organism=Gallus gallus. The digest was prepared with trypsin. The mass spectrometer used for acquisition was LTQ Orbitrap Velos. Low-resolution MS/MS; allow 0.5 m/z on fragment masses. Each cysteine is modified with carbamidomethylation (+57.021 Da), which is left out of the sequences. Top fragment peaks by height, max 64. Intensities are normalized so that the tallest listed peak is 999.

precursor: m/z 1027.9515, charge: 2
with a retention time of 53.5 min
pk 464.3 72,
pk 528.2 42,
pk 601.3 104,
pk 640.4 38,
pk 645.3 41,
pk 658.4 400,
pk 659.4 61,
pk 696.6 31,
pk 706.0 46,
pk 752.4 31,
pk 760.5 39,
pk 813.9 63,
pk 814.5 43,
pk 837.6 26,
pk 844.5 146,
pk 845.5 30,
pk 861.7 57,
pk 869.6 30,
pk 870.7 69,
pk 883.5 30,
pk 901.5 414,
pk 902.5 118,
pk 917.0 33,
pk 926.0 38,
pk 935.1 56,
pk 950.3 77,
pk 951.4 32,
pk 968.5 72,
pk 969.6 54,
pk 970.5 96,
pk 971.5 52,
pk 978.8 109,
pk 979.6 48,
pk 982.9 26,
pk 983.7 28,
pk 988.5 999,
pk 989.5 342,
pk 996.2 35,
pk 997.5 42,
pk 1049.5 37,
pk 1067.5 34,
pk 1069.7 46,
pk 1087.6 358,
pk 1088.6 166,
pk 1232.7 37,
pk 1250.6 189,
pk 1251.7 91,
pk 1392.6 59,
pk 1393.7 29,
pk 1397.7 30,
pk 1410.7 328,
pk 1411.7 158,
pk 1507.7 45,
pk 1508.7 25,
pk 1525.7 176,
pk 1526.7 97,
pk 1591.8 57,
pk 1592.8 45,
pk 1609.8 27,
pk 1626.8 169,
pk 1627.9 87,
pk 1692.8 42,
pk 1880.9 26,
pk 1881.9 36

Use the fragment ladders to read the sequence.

Precursor m/z 1027.9515, charge 2+, neutral mass 2053.888 Da.

In the y series, reading runs from the C-terminus and begins at water plus a proton (19.018):
y? 464.3: +445.3 = an open gap
y? 601.3: +137.0 = H
y? 658.4: +57.1 = G
y? 844.5: +186.1 = W
y? 901.5: +57.0 = G
y? 988.5: +87.0 = S
y? 1087.6: +99.1 = V
y? 1250.6: +163.0 = Y
y? 1410.7: +160.1 = C(+57.02)
y? 1525.7: +115.0 = D
y? 1626.8: +101.1 = T
What remains between the final y ion and the whole peptide (MH+)? 428.1 = an open gap

b ladder (N-terminus first), start = proton (1.007):
b? 645.3: +644.3 = an open gap
b? 968.5: +323.2 = a gap, perhaps C(+57.02) + Y, or H + W
b? 1067.5: +99.0 = V
b? 1397.7: +330.2 = an open gap
b? 1591.8: +194.1 = a gap, perhaps G + H, or P + P
b? 1692.8: +101.0 = T
b? 1880.9: +188.1 = a gap, perhaps G + M, or S + T
From the end of the b ladder to the whole peptide (MH+, less water): 156.0 = R

These singly charged ions give only part of the sequence: [428.1]TDCYVSGWGHT[188.1]R.

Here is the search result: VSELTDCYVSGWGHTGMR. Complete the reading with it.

VSEL accounts for the 428.1 gap (calc. 428.227).
GM accounts for the 188.1 gap (calc. 188.062).
Its calculated mass is 2053.899 Da, and the precursor gives 2053.888.

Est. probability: 0.99
Fragment ions:
y4	464.3
y5	601.3
y6	658.4
y7	844.5
y8	901.5
y9	988.5
y10	1087.6
y11	1250.6
y12	1410.7
y12^2	706.0
y13	1525.7
y14	1626.8
y14^2	813.9
y15^2	870.7
y16^2	935.1
y17^2	978.8
b6	645.3
b8	968.5
b9	1067.5
b12	1397.7
b14	1591.8
b15	1692.8
b17	1880.9
y6-H2O	640.4
y8-H2O	883.5
y9-H2O	970.5
y10-H2O	1069.7
y11-H2O	1232.7
y12-H2O	1392.6
y13-H2O	1507.7
y14-NH3	1609.8
y16-H2O^2	926.0
b8-H2O	950.3
b9-H2O	1049.5
y6+i	659.4
y7+i	845.5
y8+i	902.5
b8+i	969.6
y9+i	989.5
y10+i	1088.6
y11+i	1251.7
y12+i	1411.7
y13+i	1526.7
b14+i	1592.8
y14+i	1627.9
b17+i	1881.9